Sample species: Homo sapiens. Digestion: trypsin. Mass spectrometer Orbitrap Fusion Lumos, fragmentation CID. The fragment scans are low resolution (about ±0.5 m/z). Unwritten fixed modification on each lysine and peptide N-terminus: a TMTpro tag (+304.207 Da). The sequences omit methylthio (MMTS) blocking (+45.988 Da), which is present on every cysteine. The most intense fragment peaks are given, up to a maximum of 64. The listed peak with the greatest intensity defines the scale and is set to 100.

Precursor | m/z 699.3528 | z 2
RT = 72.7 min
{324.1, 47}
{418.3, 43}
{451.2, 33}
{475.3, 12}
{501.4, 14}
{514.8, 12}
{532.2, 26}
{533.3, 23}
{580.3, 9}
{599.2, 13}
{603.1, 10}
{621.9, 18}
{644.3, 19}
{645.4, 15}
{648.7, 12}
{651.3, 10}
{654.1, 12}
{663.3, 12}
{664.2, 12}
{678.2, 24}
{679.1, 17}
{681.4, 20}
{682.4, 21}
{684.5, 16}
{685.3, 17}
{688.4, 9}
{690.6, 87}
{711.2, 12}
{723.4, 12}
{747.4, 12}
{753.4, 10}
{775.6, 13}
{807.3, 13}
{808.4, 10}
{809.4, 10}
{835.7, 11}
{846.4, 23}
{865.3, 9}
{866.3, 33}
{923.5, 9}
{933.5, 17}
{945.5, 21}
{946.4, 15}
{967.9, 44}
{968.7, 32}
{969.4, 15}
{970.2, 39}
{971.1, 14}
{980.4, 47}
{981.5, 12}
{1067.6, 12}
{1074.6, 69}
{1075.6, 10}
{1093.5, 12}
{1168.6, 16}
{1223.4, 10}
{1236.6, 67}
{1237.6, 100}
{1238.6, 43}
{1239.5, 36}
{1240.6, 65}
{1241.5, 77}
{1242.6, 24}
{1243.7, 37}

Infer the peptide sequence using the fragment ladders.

Precursor m/z 699.3528 at 2+ works out to 1396.691 Da neutral mass.

y ladder (C-terminus first), start = water + proton (19.018):
y2 324.1: +305.1 = a gap that could be C(+45.99) + R
y? 809.4: +485.3 = a gap of unknown composition
y? 866.3: +56.9 = G
y? 980.4: +114.1 = N
How far from the last y ion to MH+? 417.3 = L/I with the terminal +304.21

b series read N-terminus first; origin at a proton (1.007):
b1 418.3: +417.3 = L/I with the terminal +304.21
b2 532.2: +113.9 = N
b? 846.4: +314.2 = a gap that could be Q + W
b? 945.5: +99.1 = V
b? 1074.6: +129.1 = E
b? 1223.4: +148.8 = C(+45.99)
MH+ minus water minus the last b ion: 156.3 = R

Given the precursor mass, the b ion at 846.4 and the y ion at 809.4 break bonds that are 257.1 apart: a gap that could be A + W, or E + Q, or R + T

These steps get as far as LNG(257.1 Da)VECR, leaving the gaps open. I and L are not distinguished.

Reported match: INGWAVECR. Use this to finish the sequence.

Gap 257.1 -> WA (257.116)
Whole peptide: calculated 1396.692 Da, measured 1396.691.

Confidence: 0.99
Peak assignments: y2+ (324.1), b1+ (418.3), b2+ (532.2), prec-H2O++ (690.6), a4+ (747.4), y6+ (809.4), b5+ (846.4), y7+ (866.3), b6+ (945.5), b6+ M+1 (946.4), y8+ (980.4), y8+ M+1 (981.5), b7+ (1074.6), b7+ M+1 (1075.6), b8+ (1223.4)